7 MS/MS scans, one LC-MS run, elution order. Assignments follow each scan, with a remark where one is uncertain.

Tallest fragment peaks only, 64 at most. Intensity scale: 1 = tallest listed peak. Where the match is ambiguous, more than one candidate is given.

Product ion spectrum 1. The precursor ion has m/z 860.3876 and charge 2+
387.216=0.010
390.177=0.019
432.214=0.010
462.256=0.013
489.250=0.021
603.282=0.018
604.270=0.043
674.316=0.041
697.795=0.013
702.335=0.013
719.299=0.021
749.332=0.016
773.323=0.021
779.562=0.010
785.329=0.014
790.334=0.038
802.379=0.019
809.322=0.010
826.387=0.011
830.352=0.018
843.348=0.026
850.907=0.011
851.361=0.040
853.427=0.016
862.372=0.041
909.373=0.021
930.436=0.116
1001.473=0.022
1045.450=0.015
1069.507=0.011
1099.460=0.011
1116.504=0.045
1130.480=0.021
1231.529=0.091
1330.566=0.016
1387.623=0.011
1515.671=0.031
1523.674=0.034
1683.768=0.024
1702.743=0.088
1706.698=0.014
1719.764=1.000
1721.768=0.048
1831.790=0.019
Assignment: FGQGVDN[Deamidated]AAGQAGNEAGR - 99%
Matched peaks: {"parent": 1719.764, "y10": 930.436, "y13": 1231.529, "y12": 1116.504, "b6": 604.270, "y7": 674.316, "b8": 790.334, "y16": 1515.671, "y11": 1001.473, "b7": 719.299, "b5": 489.250, "b4": 390.177, "y8": 802.379, "y6": 603.282, "y16-18(2+)": 749.332, "y15": 1387.623, "y4": 432.214}

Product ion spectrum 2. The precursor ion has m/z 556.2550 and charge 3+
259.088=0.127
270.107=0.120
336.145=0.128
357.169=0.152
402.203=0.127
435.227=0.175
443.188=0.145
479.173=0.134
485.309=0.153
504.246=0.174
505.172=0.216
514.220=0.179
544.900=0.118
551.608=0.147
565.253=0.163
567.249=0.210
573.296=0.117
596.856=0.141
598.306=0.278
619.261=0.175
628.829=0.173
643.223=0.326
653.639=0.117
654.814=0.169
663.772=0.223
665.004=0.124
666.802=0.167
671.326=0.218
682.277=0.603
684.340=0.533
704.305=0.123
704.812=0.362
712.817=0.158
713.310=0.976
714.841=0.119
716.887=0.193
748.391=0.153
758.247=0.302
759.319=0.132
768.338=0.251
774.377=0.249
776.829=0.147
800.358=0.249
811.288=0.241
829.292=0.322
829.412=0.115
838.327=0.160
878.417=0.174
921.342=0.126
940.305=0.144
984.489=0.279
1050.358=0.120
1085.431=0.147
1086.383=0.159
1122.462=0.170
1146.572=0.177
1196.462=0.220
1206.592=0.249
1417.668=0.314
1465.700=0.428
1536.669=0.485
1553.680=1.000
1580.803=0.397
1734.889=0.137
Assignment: IQVLQQQADDAEER and an aluminium ion in place of three protons (+23.958 Da), position not fixed by the fragments - 90%
Matched peaks: {"y13": 1553.680, "y12(2+)": 713.310, "y13-17": 1536.669, "y12-17(2+)": 704.812, "y5": 643.223, "y7": 829.292, "y6": 758.247, "y13-18(2+)": 768.338, "y7-18": 811.288, "y11(2+)": 663.772, "y10-17": 1196.462, "y4": 504.246, "int(QQAD)": 443.188, "y8-17": 940.305, "y8(2+)": 479.173, "y12-18(2+)": 704.305}

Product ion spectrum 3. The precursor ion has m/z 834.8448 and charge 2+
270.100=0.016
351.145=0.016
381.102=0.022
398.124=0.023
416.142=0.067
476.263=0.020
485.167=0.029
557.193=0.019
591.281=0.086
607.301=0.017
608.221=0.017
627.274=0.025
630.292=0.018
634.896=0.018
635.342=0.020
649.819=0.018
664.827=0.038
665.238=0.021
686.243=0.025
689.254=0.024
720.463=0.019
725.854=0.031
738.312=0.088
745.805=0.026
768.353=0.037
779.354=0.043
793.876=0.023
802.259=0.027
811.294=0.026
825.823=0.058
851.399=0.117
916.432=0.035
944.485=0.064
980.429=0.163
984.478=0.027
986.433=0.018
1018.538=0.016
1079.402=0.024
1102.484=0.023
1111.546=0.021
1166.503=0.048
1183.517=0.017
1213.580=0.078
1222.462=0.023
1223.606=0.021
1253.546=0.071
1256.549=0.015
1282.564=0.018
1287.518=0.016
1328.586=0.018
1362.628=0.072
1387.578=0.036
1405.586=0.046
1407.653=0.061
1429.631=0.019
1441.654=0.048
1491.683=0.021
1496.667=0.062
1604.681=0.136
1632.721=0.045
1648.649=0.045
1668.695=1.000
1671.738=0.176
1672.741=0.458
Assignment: NN[Deamidated]GESWELM[Oxidation]DSAGNK - 75% / N[Deamidated]NGESWELM[Oxidation]DSAGNK - 10%
Matched peaks for the first candidate: {"y9": 980.429, "y8": 851.399, "y7": 738.312, "y6": 591.281, "y11": 1253.546, "b4": 416.142, "parent-18(2+)": 825.823, "y10": 1166.503, "b5-18": 485.167, "y11(2+)": 627.274, "b6": 689.254, "b4-18": 398.124, "b12-64": 1287.518}

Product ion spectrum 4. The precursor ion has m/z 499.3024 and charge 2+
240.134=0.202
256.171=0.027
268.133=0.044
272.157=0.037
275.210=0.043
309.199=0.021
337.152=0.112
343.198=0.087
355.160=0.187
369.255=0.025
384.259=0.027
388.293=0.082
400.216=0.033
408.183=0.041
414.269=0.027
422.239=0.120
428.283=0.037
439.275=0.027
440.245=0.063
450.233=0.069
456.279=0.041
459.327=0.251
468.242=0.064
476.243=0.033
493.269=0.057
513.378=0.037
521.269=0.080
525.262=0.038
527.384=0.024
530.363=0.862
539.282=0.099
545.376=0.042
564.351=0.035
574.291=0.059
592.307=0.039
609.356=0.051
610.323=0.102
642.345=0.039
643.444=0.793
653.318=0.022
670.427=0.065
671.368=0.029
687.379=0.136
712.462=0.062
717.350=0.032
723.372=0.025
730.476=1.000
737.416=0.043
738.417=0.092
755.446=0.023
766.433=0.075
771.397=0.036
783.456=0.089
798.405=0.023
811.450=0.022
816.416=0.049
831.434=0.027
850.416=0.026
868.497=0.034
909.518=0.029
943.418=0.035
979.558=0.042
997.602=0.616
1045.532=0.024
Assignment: N[Ammonia-loss]GLSLAALKK - 70%
Matched peaks: {"y7": 730.476, "y5": 530.363, "y6": 643.444, "parent": 997.602, "y4": 459.327, "a3": 240.134, "b4": 355.160, "b4-18": 337.152, "b7": 610.323, "b6": 539.282, "int(SLAA)": 343.198, "y3": 388.293, "b6-18": 521.269, "b5-18": 450.233, "b5": 468.242, "y7-18": 712.462, "b3": 268.133, "y2": 275.210, "b7-18": 592.307, "int(SLA)": 272.157, "int(AALK)": 384.259}

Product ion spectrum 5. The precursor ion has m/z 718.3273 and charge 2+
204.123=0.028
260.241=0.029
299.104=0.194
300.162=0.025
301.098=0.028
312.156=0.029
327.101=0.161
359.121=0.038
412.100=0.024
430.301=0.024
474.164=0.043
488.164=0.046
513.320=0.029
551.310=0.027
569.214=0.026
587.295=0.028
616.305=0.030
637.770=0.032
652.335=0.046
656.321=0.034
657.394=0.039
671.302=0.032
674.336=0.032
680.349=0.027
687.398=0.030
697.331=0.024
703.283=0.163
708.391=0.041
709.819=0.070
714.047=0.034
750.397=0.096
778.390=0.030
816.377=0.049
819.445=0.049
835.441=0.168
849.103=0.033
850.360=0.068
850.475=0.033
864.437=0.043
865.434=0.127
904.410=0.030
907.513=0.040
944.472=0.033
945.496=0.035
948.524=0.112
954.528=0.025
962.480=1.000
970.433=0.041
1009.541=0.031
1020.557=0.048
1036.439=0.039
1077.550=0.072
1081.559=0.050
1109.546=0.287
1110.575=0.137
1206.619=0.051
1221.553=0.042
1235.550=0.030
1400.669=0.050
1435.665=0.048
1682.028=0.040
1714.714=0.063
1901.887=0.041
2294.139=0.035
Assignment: M[Dioxidation]YFPDVEFDIK - 40%
Matched peaks: {"y8": 962.480, "y9": 1109.546, "a2": 299.104, "b2": 327.101, "y7": 865.434, "y6": 750.397, "parent-17(2+)": 709.819, "b3": 474.164, "y8-18": 944.472, "int(PDV)": 312.156}

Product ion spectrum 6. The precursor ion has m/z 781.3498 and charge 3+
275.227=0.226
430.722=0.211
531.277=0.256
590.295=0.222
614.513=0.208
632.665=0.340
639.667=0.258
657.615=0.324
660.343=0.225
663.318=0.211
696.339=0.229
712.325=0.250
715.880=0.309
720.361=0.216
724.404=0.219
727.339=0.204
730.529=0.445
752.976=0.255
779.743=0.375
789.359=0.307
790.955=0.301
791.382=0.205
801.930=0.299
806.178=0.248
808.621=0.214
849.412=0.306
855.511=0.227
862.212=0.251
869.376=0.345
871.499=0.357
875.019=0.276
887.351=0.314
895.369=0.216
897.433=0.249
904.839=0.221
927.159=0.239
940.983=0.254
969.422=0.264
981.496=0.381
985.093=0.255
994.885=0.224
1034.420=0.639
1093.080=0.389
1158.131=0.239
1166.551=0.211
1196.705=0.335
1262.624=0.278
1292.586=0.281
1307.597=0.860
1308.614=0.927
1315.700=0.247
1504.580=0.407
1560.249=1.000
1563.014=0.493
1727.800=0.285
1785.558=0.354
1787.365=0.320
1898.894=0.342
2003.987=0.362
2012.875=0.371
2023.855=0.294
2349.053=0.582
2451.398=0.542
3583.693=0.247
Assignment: no reliable match

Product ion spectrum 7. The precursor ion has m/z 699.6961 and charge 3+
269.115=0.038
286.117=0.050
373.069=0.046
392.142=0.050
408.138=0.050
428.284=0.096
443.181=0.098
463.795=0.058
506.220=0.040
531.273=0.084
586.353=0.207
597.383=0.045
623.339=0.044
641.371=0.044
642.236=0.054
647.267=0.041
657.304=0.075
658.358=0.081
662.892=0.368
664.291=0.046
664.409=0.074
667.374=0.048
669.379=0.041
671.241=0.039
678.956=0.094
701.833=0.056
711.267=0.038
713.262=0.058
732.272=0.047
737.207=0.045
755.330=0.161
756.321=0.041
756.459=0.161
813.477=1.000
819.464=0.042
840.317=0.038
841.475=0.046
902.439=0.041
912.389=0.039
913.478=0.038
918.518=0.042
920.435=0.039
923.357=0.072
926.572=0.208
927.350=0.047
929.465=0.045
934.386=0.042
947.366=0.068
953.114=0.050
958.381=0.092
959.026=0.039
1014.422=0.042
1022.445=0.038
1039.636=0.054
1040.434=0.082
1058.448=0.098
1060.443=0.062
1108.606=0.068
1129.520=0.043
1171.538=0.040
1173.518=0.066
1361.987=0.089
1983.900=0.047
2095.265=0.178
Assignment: ISFDEYW[Oxidation]TLIGGITGPIAK - 40%
Matched peaks: {"y9": 813.477, "y13-18(2+)": 662.892, "y10": 926.572, "y6": 586.353, "b6": 755.330, "y8": 756.459, "b8": 1058.448, "y4": 428.284, "b8-18": 1040.434, "y10(2+)": 463.795, "y11": 1039.636, "int(DEY)": 408.138, "int(FDE)": 392.142, "b9": 1171.538}

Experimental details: The sample derives from Homo sapiens. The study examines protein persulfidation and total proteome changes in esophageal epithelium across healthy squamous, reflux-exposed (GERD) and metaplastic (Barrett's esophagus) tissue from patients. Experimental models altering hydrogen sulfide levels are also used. Sample details: material: esophageal biopsy. Proteins were digested with trypsin. Data acquired on timsTOF Pro 2.